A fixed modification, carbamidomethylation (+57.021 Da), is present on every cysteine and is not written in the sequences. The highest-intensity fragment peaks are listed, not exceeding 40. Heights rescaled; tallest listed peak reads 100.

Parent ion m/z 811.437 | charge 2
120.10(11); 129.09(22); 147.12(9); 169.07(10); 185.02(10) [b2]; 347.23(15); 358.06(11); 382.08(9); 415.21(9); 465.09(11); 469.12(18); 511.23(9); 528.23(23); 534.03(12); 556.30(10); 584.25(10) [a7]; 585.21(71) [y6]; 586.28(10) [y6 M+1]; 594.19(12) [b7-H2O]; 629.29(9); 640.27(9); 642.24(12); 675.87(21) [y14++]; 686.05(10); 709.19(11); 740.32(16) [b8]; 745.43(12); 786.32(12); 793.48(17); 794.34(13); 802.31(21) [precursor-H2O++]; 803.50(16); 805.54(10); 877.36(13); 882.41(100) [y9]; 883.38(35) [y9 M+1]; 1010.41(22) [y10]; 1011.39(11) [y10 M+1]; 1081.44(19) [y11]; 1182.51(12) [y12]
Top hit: LASPATAQPVTPNAAGR
Confidence: 0.99
Not ruled out: none in contention
Theoretical neutral mass: 1620.8584 Da
Matched intensity: 53%
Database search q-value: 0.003
Precursor neutral mass: 1620.859 Da

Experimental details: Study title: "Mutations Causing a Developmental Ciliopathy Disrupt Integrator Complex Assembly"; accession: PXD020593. Species listed for the study: Drosophila melanogaster and Homo sapiens. Protease used: trypsin. Recorded on Orbitrap Fusion. Fragment m/z values are accurate only to about 0.5.